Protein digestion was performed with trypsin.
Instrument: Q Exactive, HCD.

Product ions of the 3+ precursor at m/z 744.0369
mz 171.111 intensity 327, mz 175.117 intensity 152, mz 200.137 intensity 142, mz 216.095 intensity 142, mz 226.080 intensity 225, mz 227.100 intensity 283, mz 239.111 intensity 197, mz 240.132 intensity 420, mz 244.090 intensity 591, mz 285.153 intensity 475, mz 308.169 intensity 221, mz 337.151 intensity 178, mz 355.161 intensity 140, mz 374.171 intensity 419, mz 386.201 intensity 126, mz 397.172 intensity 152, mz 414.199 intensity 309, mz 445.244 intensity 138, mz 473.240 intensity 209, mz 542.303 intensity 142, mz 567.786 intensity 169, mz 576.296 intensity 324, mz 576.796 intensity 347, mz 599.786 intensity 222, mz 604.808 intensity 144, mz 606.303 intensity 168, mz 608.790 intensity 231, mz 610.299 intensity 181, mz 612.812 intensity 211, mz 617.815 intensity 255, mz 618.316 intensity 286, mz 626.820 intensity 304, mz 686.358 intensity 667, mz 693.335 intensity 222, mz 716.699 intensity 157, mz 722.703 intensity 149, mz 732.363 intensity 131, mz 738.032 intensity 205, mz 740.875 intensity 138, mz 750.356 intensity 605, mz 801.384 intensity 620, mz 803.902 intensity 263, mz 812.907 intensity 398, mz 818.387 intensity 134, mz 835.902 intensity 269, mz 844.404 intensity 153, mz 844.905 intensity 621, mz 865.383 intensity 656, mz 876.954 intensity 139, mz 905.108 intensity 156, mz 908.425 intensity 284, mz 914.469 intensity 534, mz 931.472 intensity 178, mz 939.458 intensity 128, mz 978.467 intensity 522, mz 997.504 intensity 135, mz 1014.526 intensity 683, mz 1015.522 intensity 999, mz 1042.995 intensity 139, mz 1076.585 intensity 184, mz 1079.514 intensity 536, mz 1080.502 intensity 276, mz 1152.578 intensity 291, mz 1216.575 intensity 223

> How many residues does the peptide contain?
21 residues long.

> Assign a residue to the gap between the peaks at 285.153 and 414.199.
Measured gap 129.046 versus residue mass 129.043: a match to glutamate (E).

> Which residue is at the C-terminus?
Arginine, written R.

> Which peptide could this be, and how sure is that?
GLNEKPEFVHTLN(deam)GSGVAM(ox)GR
Confidence: 0.99
Lower-ranked matches: none found

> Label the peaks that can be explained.
1015.522	y11-CH4SO
1014.526	b9
686.358	y8-CH4SO
865.383	y9
844.905	y16++
801.384	y9-CH4SO
750.356	y8
1079.514	y11
914.469	y10-CH4SO
978.467	y10
285.153	b3
374.171	PEF internal
812.907	b15++
576.796	b10++ M+1
171.111	b2
576.296	b10++
414.199	b4
626.820	b11++
1152.578	y12-CH4SO
618.316	b11-H2O++ M+1
835.902	y16-H2O++
803.902	b15-H2O++
617.815	b11-H2O++
608.790	y12++
1216.575	y12
599.786	y12-H2O++
693.335	y7
473.240	PEFV internal
738.032	parent-H2O+++
610.299	PEFVH internal
567.786	b10-NH3++
606.303	y6
175.117	y1
397.172	b4-NH3
722.703	parent-CH4SO+++
542.303	y6-CH4SO
740.875	b13++
997.504	b9-NH3
732.363	b13-NH3++
386.201	a4

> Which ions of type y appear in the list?
y1, y6, y7, y8, y9, y10, y11, y12 and y16.